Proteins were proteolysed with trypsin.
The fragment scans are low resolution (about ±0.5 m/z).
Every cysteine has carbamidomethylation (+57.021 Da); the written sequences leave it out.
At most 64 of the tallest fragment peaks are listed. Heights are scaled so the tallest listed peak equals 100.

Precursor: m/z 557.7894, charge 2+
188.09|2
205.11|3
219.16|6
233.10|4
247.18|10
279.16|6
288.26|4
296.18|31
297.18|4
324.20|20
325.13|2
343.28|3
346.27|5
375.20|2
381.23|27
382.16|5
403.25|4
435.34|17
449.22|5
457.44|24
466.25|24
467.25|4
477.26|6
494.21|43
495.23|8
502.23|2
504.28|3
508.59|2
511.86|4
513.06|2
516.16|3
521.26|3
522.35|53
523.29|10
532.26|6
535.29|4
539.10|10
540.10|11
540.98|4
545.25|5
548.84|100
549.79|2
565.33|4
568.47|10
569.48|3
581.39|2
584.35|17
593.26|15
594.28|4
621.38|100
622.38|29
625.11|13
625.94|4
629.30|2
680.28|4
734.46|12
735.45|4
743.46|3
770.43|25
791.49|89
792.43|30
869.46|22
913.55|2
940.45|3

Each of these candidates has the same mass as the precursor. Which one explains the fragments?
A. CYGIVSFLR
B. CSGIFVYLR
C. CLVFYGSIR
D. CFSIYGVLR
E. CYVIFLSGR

A, which is CYGIVSFLR.

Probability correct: 0.99
Peak labels: 548.84 [prec-H2O++], 621.38 [y5+], 791.49 [y7+], 522.35 [y4+], 494.21 [b4+], 296.18 [a2+], 792.43 [y7+ isotope], 622.38 [y5+ isotope], 381.23 [b3+], 466.25 [a4+], 324.20 [b2+], 435.34 [y3+], 593.26 [b5+], 734.46 [y6+], 523.29 [y4+ isotope], 495.23 [b4+ isotope], 382.16 [b3+ isotope], 735.45 [y6+ isotope], 594.28 [b5+ isotope], 288.26 [y2+], 680.28 [b6+], 565.33 [a5+], 504.28 [y4-H2O+], 940.45 [b8+]